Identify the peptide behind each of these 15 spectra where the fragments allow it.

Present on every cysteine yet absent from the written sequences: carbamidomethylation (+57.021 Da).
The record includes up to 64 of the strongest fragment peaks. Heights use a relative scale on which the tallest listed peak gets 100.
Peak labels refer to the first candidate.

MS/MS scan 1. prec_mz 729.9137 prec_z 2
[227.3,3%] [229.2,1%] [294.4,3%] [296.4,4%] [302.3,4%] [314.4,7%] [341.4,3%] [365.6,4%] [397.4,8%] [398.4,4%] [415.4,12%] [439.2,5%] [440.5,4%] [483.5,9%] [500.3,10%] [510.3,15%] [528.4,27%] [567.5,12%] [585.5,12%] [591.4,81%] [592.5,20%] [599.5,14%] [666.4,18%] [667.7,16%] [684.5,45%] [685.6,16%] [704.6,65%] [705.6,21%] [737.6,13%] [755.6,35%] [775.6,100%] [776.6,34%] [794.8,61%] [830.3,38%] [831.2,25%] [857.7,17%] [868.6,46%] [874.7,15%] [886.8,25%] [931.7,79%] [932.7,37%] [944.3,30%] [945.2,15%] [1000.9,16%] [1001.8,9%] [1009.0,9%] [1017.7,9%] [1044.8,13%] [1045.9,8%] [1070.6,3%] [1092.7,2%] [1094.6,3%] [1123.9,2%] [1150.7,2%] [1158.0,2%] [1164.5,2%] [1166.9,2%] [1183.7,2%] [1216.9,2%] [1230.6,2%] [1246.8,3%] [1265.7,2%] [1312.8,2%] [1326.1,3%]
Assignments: no ion series assigned
First choice: no reliable match

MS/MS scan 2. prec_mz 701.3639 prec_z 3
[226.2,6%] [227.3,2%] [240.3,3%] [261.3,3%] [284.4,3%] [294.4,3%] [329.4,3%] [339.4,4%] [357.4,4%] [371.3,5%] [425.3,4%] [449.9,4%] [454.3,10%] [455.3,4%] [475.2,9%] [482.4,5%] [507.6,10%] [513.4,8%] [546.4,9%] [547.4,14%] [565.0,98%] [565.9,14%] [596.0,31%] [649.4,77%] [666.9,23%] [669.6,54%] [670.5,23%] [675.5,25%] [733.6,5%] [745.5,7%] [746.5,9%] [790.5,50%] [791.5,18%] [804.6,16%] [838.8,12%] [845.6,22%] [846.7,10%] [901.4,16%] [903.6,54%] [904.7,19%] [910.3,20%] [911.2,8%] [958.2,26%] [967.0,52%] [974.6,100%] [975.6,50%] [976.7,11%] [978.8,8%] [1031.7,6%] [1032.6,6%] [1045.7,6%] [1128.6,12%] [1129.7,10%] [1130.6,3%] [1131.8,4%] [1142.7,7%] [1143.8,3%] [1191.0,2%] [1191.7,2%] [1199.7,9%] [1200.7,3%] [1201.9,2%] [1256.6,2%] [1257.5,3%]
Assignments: b8+ at 974.6; y10++ at 565.0; y8+ at 903.6; y7+ at 790.5; b8+ M+1 at 975.6; y6+ at 675.5; y14++ or b7+ at 845.6; y15++ at 910.3; y8+ M+1 at 904.7; y7+ M+1 at 791.5; y10+ at 1128.6; y9-H2O++ at 507.6; y10+ M+1 at 1129.7; b10+ at 1199.7; y5+ at 546.4; b17++ at 978.8; y9+ at 1031.7; b3+ at 284.4; b10+ M+1 at 1200.7
First choice: AVIEREFEPQLDEGAKE[Methyl]K
Assignment confidence: low
Also possible: AVIEREFEPQLDEGAK[Methyl]EK [very low]; AVIEREFEPQLDE[Methyl]GAKEK [very low]
The site of the modification is ambiguous.

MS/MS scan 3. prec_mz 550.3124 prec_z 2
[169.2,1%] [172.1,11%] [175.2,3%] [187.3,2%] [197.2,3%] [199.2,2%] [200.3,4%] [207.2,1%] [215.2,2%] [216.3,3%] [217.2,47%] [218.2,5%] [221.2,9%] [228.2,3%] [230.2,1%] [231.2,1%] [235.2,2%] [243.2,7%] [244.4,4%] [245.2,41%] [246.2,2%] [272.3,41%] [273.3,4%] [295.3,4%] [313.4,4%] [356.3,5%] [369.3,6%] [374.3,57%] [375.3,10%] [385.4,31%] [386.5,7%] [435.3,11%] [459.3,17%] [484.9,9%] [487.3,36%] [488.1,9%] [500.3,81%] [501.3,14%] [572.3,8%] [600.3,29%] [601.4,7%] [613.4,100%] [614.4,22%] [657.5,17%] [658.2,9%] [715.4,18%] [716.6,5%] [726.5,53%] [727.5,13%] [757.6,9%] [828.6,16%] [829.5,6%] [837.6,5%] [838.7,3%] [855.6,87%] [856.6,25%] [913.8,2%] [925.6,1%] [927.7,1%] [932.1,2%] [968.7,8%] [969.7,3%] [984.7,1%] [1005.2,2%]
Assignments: no ion series assigned
First choice: not identified

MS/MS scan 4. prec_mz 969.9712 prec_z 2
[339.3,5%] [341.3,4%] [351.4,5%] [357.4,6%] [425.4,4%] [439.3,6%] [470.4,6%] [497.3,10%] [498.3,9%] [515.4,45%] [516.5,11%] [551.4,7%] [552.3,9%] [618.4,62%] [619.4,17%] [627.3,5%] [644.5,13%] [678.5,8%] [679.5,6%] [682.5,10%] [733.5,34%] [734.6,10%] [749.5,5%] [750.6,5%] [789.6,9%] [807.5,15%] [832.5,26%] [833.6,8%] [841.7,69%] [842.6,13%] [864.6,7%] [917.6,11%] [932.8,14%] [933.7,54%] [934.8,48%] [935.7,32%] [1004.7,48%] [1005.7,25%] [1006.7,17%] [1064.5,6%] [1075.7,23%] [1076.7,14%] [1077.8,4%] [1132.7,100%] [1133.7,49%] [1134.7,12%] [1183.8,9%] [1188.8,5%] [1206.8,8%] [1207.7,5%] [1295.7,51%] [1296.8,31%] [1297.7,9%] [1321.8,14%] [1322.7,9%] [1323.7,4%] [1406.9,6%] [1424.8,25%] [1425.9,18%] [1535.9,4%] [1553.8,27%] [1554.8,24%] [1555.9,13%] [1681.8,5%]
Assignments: y11+ at 1132.7; y15++ at 841.7; y5+ at 618.4; y8+ at 933.7; y12+ at 1295.7; y11+ M+1 at 1133.7; y9+ at 1004.7; b4+ at 515.4; y6+ at 733.5; y12+ M+1 at 1296.8; y14+ at 1553.8; y7+ at 832.5; y13+ at 1424.8; y9+ M+1 at 1005.7; y14+ M+1 at 1554.8; y10+ at 1075.7; y13+ M+1 at 1425.9; y5+ M+1 at 619.4; b6+ at 807.5; y10+ M+1 at 1076.7; b16++ at 932.8; b12+ at 1321.8; b5+ at 644.5; b4+ M+1 at 516.5; b8-H2O+ at 917.6; b4-H2O+ at 497.3; y6+ M+1 at 734.6; b6-H2O+ at 789.6; b12+ M+1 at 1322.7; y7+ M+1 at 833.6; b11+ at 1206.8; b7+ at 864.6; y13-H2O+ at 1406.9; b11-H2O+ at 1188.8; b5-NH3+ at 627.3; y15+ at 1681.8; b11+ M+1 at 1207.7; y14-H2O+ at 1535.9
First choice: AWKEQ[Deamidated]YGAATVDSWLRG
Assignment confidence: high
Chemical formula: C88H127N23O27
Monoisotopic mass: 1937.9272 Da
Share of listed intensity explained: 78%

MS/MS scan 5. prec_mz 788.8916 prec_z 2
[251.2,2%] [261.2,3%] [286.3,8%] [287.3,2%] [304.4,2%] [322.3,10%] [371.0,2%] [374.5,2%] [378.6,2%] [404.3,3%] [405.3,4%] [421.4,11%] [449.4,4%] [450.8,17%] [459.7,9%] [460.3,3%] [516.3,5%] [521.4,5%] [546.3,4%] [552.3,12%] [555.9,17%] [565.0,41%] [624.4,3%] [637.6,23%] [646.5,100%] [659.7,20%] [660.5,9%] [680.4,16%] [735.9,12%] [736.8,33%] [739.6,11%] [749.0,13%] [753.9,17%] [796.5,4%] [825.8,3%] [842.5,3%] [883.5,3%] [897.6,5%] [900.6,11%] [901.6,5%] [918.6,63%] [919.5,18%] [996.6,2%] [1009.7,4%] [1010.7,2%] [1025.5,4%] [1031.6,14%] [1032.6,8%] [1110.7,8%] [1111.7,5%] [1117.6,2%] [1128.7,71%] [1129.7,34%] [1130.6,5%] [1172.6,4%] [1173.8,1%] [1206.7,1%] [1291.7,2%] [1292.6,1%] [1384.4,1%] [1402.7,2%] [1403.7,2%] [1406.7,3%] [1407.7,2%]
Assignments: no ion series assigned
First choice: none found

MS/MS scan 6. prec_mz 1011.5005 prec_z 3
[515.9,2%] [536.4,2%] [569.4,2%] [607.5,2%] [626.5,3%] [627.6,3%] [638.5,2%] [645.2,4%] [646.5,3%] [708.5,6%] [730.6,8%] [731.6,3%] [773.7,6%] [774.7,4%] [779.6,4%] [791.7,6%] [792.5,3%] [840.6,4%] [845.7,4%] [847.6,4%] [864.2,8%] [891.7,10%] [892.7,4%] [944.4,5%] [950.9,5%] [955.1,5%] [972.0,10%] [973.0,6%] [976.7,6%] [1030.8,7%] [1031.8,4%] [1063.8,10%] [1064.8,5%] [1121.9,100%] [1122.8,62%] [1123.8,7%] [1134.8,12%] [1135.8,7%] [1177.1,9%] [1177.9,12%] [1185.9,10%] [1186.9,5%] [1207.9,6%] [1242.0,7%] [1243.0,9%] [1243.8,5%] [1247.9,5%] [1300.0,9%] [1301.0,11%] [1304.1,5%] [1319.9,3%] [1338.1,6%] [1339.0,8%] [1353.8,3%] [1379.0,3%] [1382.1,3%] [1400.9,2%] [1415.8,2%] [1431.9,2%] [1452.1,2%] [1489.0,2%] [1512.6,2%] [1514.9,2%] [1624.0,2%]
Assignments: no ion series assigned
First choice: unknown

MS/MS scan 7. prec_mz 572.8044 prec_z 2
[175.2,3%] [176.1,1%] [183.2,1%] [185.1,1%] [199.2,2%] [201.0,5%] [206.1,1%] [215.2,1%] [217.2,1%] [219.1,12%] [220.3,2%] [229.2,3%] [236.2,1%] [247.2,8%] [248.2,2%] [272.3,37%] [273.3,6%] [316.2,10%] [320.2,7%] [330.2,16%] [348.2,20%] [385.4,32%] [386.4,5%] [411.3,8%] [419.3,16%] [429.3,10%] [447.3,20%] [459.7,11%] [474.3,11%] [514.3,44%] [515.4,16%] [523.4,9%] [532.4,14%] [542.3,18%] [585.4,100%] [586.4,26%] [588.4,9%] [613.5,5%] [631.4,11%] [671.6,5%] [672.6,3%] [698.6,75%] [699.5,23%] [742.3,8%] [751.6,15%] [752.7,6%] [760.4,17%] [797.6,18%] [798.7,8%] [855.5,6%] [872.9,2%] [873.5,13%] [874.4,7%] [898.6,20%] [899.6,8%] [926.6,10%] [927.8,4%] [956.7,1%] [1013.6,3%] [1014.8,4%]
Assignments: no ion series assigned
First choice: no peptide assigned

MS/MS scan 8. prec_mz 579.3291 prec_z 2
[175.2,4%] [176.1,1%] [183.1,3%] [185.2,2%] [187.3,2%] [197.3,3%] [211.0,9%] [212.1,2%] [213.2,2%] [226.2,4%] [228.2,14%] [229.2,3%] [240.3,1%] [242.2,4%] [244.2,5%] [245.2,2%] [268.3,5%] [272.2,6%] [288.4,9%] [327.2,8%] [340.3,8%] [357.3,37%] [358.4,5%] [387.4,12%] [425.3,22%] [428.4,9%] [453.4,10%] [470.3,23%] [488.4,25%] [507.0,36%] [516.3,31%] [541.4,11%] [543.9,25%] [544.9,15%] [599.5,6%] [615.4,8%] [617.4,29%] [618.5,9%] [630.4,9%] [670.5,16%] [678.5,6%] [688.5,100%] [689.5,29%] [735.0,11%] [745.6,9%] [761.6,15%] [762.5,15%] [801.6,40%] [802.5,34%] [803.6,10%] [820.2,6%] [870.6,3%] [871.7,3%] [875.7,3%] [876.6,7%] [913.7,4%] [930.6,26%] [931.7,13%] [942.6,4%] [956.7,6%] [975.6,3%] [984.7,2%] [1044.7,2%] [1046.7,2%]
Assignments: no ion series assigned
First choice: unidentified

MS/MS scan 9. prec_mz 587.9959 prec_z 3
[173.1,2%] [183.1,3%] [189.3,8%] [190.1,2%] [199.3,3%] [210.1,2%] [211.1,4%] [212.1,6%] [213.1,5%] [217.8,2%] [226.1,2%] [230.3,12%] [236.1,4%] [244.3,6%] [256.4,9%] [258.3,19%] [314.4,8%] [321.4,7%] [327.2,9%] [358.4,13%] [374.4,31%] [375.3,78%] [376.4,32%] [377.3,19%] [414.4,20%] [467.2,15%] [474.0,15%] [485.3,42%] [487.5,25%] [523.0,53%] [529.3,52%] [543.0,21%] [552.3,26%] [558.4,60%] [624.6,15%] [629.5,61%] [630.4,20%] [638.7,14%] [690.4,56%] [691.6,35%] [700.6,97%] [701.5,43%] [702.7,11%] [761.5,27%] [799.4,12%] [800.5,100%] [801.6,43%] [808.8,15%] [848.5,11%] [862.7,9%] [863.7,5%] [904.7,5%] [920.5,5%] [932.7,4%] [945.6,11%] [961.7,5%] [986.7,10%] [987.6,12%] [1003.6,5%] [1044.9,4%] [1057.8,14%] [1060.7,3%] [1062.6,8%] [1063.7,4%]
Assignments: no ion series assigned
First choice: no reliable match

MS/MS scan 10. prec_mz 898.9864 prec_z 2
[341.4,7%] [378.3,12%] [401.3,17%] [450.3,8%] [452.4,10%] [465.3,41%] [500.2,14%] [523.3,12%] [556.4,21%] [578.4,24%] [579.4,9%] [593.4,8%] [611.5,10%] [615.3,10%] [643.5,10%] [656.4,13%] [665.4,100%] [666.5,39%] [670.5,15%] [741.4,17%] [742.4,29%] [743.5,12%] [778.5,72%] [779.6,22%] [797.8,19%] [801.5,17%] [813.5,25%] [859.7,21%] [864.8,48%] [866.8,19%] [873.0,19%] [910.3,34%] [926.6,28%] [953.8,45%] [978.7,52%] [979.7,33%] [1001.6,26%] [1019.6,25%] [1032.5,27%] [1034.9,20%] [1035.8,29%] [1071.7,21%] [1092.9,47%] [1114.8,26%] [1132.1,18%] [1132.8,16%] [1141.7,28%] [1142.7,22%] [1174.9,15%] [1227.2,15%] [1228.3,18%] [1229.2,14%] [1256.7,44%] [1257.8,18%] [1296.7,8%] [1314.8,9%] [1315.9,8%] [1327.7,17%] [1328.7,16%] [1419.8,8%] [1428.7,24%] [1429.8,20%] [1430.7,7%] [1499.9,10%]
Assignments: y7+ at 665.4; y8+ at 778.5; y10+ at 978.7; y12+ at 1256.7; y5+ at 465.3; y7+ M+1 at 666.5; y10+ M+1 at 979.7; y11+ at 1141.7; b10-H2O+ at 1001.6; b10+ at 1019.6; y6+ at 578.4; y14+ at 1428.7; y8+ M+1 at 779.6; y11+ M+1 at 1142.7; y14+ M+1 at 1429.8; y12+ M+1 at 1257.8; b8-H2O+ at 801.5; y13+ at 1327.7; b11+ at 1132.8; y13+ M+1 at 1328.7; b7+ at 656.4; b6-H2O+ at 523.3; y4+ at 378.3; b5-H2O+ at 452.4; y15+ at 1499.9; b13-H2O+ at 1314.8; y6+ M+1 at 579.4; b14+ at 1419.8; a4+ at 341.4
First choice: ALLATAN[Deamidated]YTVLSISGSSK
Assignment confidence: high
Chemical formula: C79H133N19O28
Monoisotopic mass: 1795.9567 Da
Share of listed intensity explained: 52%

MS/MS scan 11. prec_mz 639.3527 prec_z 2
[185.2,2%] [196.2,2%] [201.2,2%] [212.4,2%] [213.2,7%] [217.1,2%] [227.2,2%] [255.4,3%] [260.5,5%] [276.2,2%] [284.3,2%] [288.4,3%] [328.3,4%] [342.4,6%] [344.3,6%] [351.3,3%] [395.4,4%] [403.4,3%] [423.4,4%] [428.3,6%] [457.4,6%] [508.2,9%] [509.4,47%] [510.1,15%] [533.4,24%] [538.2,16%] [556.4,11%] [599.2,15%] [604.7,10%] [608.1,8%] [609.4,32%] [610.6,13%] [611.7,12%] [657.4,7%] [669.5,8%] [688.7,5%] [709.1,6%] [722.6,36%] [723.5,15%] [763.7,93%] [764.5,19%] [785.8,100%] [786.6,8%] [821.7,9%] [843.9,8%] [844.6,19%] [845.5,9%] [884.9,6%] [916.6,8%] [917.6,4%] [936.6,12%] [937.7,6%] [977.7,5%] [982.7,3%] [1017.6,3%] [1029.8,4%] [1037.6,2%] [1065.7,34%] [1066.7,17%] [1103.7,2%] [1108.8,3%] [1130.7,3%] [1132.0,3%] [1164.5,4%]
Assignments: no ion series assigned
First choice: none found

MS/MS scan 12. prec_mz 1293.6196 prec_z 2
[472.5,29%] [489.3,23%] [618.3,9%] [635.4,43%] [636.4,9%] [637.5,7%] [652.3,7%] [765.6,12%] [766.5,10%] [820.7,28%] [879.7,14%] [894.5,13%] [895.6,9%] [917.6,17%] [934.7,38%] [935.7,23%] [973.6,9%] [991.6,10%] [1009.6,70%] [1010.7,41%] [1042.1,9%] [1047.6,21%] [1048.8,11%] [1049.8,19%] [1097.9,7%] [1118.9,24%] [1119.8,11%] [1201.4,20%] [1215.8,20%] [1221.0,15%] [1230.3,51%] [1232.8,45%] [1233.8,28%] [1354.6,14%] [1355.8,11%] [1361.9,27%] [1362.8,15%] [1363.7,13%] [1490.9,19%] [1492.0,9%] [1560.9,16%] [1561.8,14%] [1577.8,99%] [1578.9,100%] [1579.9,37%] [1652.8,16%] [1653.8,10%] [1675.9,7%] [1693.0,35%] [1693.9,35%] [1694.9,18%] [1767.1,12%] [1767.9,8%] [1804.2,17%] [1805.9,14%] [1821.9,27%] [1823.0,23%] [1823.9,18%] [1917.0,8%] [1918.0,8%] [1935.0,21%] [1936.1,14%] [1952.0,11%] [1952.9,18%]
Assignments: y5+ at 635.4; y8+ at 934.7; y4+ at 472.5; y7+ at 820.7; y10+ at 1118.9; y8+ M+1 at 935.7; b5+ at 489.3; y9+ at 1047.6; y11-H2O+ at 1215.8; y8-NH3+ at 917.6; b17-NH3+ at 1805.9; y9+ M+1 at 1048.8; y10+ M+1 at 1119.8; b6-H2O+ or y5-NH3+ at 618.3
First choice: KGSTDFIEDTEEN[Deamidated]ALNGKYPLSR at M+1
Assignment confidence: medium
Also possible: KGSTDFIEDTEENALNGKYPLSR at M+2 [very low]; KGSTDFIEDTEENALN[Deamidated]GKYPLSR at M+1 [very low]
Either deamidation, or the instrument picked a heavier isotope.

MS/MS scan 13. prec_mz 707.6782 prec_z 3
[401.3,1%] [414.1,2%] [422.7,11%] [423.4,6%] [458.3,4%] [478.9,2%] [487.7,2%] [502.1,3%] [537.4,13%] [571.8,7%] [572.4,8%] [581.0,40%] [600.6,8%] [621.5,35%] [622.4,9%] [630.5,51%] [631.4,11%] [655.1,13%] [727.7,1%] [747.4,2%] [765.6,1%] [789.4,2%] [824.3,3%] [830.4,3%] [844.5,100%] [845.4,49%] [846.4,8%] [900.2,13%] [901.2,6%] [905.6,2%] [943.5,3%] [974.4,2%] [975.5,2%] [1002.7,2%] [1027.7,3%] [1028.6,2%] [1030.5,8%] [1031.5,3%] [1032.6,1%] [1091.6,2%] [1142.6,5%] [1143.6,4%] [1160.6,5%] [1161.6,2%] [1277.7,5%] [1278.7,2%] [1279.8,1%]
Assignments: y8+ at 844.5; b12-H2O++ at 630.5; y8+ M+1 at 845.4; b11-H2O++ at 581.0; b10-H2O++ at 537.4; y8++ at 422.7; y12-NH3++ at 600.6; y10+ at 1030.5; b11-H2O+ at 1160.6; b12+ at 1277.7; y4+ at 458.3; y9+ at 943.5; y10+ M+1 at 1031.5; b12+ M+1 at 1278.7; b10+ at 1091.6; b9-NH3+ at 975.5; y7+ at 747.4; y3+ at 401.3
First choice: ALRTDYNASVSVPDSSGPER
Assignment confidence: fairly high
Chemical formula: C88H141N27O34
Monoisotopic mass: 2120.0134 Da
Share of listed intensity explained: 66%

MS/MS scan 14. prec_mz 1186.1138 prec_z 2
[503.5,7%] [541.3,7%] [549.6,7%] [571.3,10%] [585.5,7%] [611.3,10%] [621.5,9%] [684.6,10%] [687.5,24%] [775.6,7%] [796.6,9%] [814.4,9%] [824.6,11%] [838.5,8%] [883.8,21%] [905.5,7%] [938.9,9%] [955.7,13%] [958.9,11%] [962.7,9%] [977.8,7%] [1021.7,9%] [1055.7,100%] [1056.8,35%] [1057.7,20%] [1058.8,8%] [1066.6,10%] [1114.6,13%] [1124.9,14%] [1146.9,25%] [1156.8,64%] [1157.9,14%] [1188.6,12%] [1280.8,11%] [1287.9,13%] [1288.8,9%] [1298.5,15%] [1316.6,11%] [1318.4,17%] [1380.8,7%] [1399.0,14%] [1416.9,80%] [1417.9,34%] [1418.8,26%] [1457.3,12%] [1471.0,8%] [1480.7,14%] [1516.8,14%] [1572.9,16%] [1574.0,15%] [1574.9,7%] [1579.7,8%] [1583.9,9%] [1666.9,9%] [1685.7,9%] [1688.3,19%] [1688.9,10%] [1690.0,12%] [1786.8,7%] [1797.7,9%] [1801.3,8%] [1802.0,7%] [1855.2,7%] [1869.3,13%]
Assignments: y10+ at 1055.7; y13+ at 1416.9; y11+ at 1156.8; y10+ M+1 at 1056.8; y13+ M+1 at 1417.9; y6+ at 687.5; y15+ at 1572.9; y15+ M+1 at 1574.0; y11+ M+1 at 1157.9; y12+ at 1287.9; b10+ at 955.7; y9+ at 958.9; b13+ at 1316.6; b6+ at 571.3; b7+ at 684.6; b11-H2O+ at 1066.6; y12+ M+1 at 1288.8; b17-H2O+ at 1666.9; y17+ at 1801.3; b9-H2O+ at 838.5; y18-NH3+ at 1855.2; y4+ at 503.5
First choice: N[Deamidated]GDIVALDGVEMTPATVLATLNR
Assignment confidence: fairly high
Chemical formula: C101H171N27O36S
Monoisotopic mass: 2370.2101 Da
Share of listed intensity explained: 52%

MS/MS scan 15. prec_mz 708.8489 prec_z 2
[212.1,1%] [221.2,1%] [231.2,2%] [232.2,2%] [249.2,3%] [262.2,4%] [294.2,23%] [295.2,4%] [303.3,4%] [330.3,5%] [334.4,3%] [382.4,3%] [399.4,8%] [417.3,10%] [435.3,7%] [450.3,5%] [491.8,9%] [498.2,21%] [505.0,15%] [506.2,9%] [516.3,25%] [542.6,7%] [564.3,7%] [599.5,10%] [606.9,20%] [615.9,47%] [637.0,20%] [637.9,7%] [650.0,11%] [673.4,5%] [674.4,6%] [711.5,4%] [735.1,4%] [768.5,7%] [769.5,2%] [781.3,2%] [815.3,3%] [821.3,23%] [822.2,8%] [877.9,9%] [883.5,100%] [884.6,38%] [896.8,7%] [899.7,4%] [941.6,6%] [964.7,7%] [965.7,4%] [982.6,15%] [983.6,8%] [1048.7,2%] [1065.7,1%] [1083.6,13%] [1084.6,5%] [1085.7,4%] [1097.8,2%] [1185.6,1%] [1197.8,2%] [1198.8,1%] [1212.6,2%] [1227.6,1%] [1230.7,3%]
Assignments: y8+ at 883.5; y11++ at 615.9; y8+ M+1 at 884.6; b5-H2O+ at 516.3; y11-H2O++ at 606.9; y9+ at 982.6; y10+ at 1083.6; b4-H2O+ at 417.3; y9++ at 491.8; y9+ M+1 at 983.6; y10++ at 542.6; b4+ at 435.3; y5+ at 564.3; y7+ at 768.5; y4+ at 450.3; y10+ M+1 at 1084.6; y6+ at 711.5; y3+ at 303.3; b3+ at 334.4; y11+ at 1230.7; y7+ M+1 at 769.5; y11-H2O+ at 1212.6; b11+ at 1185.6
First choice: SVFTVN[Deamidated]GFNFAGR
Assignment confidence: high
Chemical formula: C65H93N17O19
Monoisotopic mass: 1415.6834 Da
Share of listed intensity explained: 58%

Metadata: Cleaved with trypsin. These spectra were measured on LTQ Orbitrap Velos. Low-resolution MS/MS; allow 0.5 m/z on fragment masses.